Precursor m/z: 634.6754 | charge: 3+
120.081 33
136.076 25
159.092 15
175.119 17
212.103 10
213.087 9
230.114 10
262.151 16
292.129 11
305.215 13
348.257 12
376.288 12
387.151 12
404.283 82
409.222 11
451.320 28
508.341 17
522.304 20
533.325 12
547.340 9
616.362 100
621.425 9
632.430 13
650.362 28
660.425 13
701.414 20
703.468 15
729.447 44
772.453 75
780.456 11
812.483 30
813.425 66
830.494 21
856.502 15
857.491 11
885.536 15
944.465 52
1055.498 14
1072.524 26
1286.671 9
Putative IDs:
  [TMTpro]-VPDLTQMYQLFSR, 99%
Chemical formula: C80[13C]7H137N19[15N]2O24S; Matched intensity: 68%; Species: Rattus norvegicus; Neutral mass: 1901.004 Da; Residues whose order the peaks leave open: P2-D3
What each peak is: imm F at 120.081, imm Y at 136.076, y1 at 175.119, TQ-18 internal at 212.103, PD internal at 213.087, TQ internal at 230.114, y2 at 262.151, YQ internal at 292.129, tag ion at 305.215, a1 at 376.288, b1 at 404.283, y3 at 409.222, y4 at 522.304, b3 at 616.362, y5 at 650.362, b4 at 729.447, b5-18 at 812.483, y6 at 813.425, b5 at 830.494, y7 at 944.465, y8-17 at 1055.498, y8 at 1072.524

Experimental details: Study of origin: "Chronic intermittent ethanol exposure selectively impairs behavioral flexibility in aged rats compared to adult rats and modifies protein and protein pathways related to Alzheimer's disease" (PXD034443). Material from Rattus norvegicus was analysed. Sample conditions: material: hippocampus; time: young adult (8 weeks old at start); tmt mix: ethanol gavage and water gavage rats; fraction: 21. The digest was prepared with trypsin. Mass spectrometer: Q Exactive HF.